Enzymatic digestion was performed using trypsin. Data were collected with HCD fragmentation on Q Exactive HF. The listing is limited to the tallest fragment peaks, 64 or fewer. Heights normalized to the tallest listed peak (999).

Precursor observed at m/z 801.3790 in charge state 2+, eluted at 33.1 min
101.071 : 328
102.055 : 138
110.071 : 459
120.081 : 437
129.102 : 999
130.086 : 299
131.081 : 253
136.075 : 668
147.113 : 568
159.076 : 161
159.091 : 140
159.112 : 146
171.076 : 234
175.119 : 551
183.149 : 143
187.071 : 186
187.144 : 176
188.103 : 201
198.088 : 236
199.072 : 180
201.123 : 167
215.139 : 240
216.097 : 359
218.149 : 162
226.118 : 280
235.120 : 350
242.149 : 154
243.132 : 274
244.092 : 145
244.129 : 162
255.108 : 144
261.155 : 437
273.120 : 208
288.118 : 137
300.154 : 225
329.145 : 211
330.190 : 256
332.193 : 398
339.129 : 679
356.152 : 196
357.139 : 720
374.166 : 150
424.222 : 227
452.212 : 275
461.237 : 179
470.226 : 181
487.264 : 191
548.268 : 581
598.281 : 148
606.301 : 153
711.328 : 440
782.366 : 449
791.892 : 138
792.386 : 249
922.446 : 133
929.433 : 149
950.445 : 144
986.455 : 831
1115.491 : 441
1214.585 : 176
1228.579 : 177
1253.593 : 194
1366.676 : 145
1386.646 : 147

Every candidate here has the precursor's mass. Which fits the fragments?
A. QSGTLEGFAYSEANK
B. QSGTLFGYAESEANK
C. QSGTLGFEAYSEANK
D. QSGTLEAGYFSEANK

Selected: A, QSGTLEGFAYSEANK.

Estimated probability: 0.99
Explained peaks: a1 at 101.071 | E immonium at 102.055 | F immonium at 120.081 | y1-18 at 129.102 | y1-17 at 130.086 | internal GT-28 at 131.081 | Y immonium at 136.075 | y1 at 147.113 | internal GT at 159.076 | internal EG at 187.071 | internal TL-28 at 187.144 | a2 at 188.103 | b2-18 at 198.088 | b2-17 at 199.072 | internal TL at 215.139 | b2 at 216.097 | internal LE at 243.132 | y2-17 at 244.129 | b3-18 at 255.108 | y2 at 261.155 | b3 at 273.120 | internal SEA at 288.118 | internal LEG at 300.154 | y3 at 332.193 | b4-18 at 356.152 | b4-17 at 357.139 | b4 at 374.166 | y4 at 461.237 | b5-17 at 470.226 | y5 at 548.268 | b6-18 at 598.281 | y6 at 711.328 | y7 at 782.366 | y8 at 929.433 | y9 at 986.455 | y10 at 1115.491 | y11 at 1228.579 | y13 at 1386.646